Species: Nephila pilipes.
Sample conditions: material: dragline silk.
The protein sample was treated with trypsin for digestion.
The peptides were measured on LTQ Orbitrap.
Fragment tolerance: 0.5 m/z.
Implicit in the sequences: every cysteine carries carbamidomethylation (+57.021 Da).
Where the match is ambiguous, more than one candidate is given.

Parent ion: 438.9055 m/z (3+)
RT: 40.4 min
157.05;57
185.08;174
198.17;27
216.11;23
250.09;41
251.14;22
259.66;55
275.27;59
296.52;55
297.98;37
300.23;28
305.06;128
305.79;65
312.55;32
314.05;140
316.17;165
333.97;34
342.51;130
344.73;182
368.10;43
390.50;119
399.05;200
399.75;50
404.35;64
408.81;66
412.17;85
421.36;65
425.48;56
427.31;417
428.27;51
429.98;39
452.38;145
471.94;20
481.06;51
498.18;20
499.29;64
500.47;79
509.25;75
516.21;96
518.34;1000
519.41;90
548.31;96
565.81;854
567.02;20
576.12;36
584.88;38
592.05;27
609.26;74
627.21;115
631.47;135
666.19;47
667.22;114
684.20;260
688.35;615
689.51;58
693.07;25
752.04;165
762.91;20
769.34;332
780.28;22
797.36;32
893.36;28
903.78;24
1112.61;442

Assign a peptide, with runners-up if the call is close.
ALINSQGINEGAK
Estimated probability: 99%
Alternative assignments: none

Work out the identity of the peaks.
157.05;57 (a2)
185.08;174 (b2)
198.17;27 (unassigned)
216.11;23 (unassigned)
250.09;41 (unassigned)
251.14;22 (unassigned)
259.66;55 (y5 2+)
275.27;59 (y3)
296.52;55 (unassigned)
297.98;37 (unassigned)
300.23;28 (unassigned)
305.06;128 (b6-H2O 2+)
305.79;65 (unassigned)
312.55;32 (unassigned)
314.05;140 (b6 2+)
316.17;165 (y6 2+)
333.97;34 (unassigned)
342.51;130 (b7 2+)
344.73;182 (y7 2+)
368.10;43 (unassigned)
390.50;119 (unassigned)
399.05;200 (b8 2+)
399.75;50 (unassigned)
404.35;64 (y4)
408.81;66 (y8 2+)
412.17;85 (b4)
421.36;65 (unassigned)
425.48;56 (unassigned)
427.31;417 (unassigned)
428.27;51 (unassigned)
429.98;39 (unassigned)
452.38;145 (y9 2+)
471.94;20 (unassigned)
481.06;51 (unassigned)
498.18;20 (unassigned)
499.29;64 (b5)
500.47;79 (unassigned)
509.25;75 (y10 2+)
516.21;96 (unassigned)
518.34;1000 (y5)
519.41;90 (y5 isotope)
548.31;96 (unassigned)
565.81;854 (y11 2+)
567.02;20 (unassigned)
576.12;36 (unassigned)
584.88;38 (b12 2+)
592.05;27 (unassigned)
609.26;74 (b6-H2O)
627.21;115 (b6)
631.47;135 (y6)
666.19;47 (unassigned)
667.22;114 (unassigned)
684.20;260 (b7)
688.35;615 (y7)
689.51;58 (y7 isotope)
693.07;25 (unassigned)
752.04;165 (unassigned)
762.91;20 (unassigned)
769.34;332 (unassigned)
780.28;22 (unassigned)
797.36;32 (b8)
893.36;28 (unassigned)
903.78;24 (unassigned)
1112.61;442 (unassigned)